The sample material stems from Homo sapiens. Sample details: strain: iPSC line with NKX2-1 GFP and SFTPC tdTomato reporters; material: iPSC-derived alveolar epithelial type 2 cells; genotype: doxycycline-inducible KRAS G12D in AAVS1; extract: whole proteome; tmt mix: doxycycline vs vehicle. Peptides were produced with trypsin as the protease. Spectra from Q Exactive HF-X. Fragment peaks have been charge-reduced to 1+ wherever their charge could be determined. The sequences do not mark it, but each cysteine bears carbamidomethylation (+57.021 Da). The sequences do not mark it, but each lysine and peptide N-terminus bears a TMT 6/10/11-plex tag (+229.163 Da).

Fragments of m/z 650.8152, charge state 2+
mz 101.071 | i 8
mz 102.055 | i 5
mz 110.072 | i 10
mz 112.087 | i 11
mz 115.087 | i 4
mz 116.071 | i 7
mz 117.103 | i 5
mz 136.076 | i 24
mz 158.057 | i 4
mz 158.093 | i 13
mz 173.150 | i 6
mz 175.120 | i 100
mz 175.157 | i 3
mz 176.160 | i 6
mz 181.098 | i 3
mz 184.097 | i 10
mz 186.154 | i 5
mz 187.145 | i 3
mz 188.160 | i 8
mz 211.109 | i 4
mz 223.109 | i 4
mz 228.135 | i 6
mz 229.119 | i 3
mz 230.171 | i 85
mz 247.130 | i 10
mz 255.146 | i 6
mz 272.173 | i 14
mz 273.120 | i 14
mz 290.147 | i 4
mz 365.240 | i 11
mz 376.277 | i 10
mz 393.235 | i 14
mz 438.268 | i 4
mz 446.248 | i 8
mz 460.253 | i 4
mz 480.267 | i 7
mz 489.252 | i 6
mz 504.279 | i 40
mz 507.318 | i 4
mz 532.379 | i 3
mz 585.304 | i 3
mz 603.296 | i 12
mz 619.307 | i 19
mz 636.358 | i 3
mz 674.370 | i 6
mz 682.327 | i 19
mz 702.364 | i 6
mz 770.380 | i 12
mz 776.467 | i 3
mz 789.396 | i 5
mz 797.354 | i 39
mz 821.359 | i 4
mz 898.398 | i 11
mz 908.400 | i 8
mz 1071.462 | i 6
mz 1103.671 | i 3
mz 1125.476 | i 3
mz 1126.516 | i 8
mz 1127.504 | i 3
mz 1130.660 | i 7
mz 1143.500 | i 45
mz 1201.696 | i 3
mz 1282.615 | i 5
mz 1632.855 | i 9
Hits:
  YSSDDTLDR	near certain
Modified residues: only the fixed ones
Elemental formula: C51[13C]4H86N13[15N]O22
Calculated mass: 1299.6146 Da
Precursor mass error: +1.0 ppm
Intensity explained: 58%
Bonds covered: 7 of 8
Order not fixed by the main ion series: S3-D4
Identified fragments: [(112.09, "R-NH3 immonium"), (136.08, "Y immonium"), (158.09, "y1-NH3"), (175.12, "y1"), (229.12, "internal-LD"), (230.17, "whole tag"), (273.12, "y2-NH3"), (290.15, "y2"), (365.24, "a1"), (393.24, "b1"), (480.27, "b2"), (504.28, "y4"), (619.31, "y5"), (682.33, "b4"), (797.35, "b5"), (821.36, "y7"), (898.40, "b6"), (908.40, "y8"), (1126.52, "b8")]